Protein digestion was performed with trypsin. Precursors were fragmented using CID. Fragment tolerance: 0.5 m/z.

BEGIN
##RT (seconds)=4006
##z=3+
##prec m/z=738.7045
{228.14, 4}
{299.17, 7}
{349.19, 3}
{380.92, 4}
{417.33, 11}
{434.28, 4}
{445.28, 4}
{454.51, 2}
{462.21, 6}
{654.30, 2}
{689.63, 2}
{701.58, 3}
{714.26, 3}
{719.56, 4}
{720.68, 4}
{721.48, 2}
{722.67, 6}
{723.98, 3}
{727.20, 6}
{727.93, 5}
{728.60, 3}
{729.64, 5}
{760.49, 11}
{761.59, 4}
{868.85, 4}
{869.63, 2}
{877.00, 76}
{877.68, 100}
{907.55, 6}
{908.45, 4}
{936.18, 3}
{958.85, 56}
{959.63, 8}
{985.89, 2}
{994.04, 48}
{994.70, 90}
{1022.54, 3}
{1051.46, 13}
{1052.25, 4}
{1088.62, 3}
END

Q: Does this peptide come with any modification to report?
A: None to report.

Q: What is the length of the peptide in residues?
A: Number of residues: 19.

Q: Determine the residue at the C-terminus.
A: R (arginine).

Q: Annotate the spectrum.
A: 760.49 is y6; 907.55 is y7 +F; 1022.54 is y8 +D; 877.00 is y15^2; 958.85 is y16^2 +Y; 994.04 is y17^2 +A; 1051.46 is y18^2 +N; 228.14 is b2 +IN; 299.17 is b3 +A; 462.21 is b4 +Y; 727.93 is b13^2; 434.28 is a4; 761.59 is y6 13C

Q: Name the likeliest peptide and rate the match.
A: INAYPVIHVNADFPEEVMR
Confidence: 0.99